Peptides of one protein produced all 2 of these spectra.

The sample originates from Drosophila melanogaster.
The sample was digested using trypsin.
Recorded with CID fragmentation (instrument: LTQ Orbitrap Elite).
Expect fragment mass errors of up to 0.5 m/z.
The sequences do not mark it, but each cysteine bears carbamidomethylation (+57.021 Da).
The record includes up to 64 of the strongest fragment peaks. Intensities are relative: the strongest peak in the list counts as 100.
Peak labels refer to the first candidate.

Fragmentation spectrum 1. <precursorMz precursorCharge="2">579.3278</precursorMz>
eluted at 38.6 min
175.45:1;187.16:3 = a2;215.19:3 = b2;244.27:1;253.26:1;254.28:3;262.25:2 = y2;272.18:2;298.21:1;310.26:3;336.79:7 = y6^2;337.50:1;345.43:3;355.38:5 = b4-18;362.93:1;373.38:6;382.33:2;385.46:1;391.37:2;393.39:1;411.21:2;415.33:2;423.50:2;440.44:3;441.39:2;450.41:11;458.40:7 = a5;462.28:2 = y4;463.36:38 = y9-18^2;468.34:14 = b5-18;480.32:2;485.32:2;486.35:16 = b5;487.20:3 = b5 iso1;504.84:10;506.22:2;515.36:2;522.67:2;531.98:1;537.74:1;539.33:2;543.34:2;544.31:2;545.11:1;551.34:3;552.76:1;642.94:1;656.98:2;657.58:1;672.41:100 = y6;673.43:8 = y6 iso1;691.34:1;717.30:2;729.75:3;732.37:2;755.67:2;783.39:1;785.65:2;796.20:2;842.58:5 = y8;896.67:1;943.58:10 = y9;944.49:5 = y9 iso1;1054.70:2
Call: ITTGIPIAESR
Confidence: 99%
Could also be: none close

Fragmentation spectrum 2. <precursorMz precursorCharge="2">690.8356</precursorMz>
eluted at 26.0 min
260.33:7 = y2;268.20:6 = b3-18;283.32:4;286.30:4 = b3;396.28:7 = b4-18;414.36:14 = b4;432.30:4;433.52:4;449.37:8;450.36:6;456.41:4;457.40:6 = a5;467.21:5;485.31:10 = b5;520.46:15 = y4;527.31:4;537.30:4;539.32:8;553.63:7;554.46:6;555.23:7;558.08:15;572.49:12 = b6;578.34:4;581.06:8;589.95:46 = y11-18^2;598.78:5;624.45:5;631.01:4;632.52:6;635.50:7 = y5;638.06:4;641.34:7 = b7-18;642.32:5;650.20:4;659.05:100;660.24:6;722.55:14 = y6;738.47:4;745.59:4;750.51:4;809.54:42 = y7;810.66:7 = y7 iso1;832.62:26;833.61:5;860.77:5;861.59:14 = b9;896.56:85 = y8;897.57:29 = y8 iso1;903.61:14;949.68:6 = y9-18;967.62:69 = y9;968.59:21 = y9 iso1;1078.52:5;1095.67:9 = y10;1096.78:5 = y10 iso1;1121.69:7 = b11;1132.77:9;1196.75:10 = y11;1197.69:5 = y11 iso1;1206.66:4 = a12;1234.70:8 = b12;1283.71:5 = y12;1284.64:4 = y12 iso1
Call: PSTQASSSDM[+15.9949]IIK
Confidence: 99%
Could also be: none close

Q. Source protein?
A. Period circadian protein (per, P07663).

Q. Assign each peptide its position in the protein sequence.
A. PSTQASSSDMIIK (54-66), ITTGIPIAESR (290-300).

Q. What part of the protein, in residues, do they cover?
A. The covered part amounts to 24 of 1224 residues (2%).